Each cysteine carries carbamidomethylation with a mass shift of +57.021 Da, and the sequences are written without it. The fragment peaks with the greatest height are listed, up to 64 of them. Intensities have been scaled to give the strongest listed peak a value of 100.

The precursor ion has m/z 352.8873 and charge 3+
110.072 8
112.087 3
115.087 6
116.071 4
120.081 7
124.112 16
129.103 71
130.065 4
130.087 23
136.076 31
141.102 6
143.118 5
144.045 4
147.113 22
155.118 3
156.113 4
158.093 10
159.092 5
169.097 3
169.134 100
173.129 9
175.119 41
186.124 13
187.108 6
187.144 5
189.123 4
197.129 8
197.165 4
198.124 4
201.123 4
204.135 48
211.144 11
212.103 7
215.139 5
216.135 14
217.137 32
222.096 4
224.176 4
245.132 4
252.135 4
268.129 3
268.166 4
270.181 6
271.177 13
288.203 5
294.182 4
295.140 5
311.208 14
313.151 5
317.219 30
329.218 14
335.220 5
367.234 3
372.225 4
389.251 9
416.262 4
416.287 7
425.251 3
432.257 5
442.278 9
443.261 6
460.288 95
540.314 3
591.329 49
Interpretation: SKLPNTVLGK
Match probability: 0.99
Could also be: none found
Molecular formula: C47H85N13O14
Explained intensity: 33%
Bond coverage: 7 of 9
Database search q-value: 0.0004
Taxon: Mus musculus
Ions assigned:
y1-H2O	129.103
y1-NH3	130.087
y1	147.113
y2-H2O	186.124
y2-NH3	187.108
b2-H2O	198.124
y2	204.135
b2	216.135
VLG internal	270.181
PNT-H2O internal	295.140
b3-H2O	311.208
PNT internal	313.151
y3	317.219
b3	329.218
y4	416.287
b5	540.314

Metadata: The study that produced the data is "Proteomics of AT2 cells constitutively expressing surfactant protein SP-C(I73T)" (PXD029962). The sample was sourced from Mus musculus. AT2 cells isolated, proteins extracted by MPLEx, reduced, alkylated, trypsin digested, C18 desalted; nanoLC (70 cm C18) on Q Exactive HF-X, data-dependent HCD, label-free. Experimental condition: strain: C57BL/6J; material: isolated lung alveolar type 2 cells; genotype: Sftpc I73T knock-in with Emc3 deletion in AT2 cells (I73T/CreERT;Emc3 flox/flox). Digested with trypsin. Peptide fragmentation: HCD.